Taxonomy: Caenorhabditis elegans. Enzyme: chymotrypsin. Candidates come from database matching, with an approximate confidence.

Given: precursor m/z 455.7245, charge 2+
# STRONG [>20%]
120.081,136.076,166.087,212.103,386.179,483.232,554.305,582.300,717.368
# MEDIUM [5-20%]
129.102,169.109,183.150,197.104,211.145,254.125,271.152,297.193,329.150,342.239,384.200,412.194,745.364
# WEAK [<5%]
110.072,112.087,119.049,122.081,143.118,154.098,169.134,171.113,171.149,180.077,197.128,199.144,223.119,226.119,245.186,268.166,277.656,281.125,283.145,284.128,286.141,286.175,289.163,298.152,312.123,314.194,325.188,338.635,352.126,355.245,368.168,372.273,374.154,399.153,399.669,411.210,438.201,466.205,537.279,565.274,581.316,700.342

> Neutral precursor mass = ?
909.434 Da; that is (m/z − 1.00728) times 2.

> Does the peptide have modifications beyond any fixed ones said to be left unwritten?
No, none.

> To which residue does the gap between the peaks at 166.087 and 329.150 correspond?
The two peaks differ by 163.063; this matches tyrosine (Y), residue mass 163.063.

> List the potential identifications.
NRDPVYF, probability 99%

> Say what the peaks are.
m/z 166.087: y1
m/z 329.150: y2
m/z 271.152: b2
m/z 386.179: b3
m/z 483.232: b4
m/z 582.300: b5
m/z 745.364: b6
m/z 254.125: b2-NH3
m/z 368.168: b3-H2O
m/z 466.205: b4-NH3
m/z 565.274: b5-NH3
m/z 554.305: a5
m/z 717.368: a6
m/z 169.134: int. PV-CO
m/z 197.128: int. PV
m/z 112.087: R-NH3 immonium
m/z 120.081: F immonium
m/z 136.076: Y immonium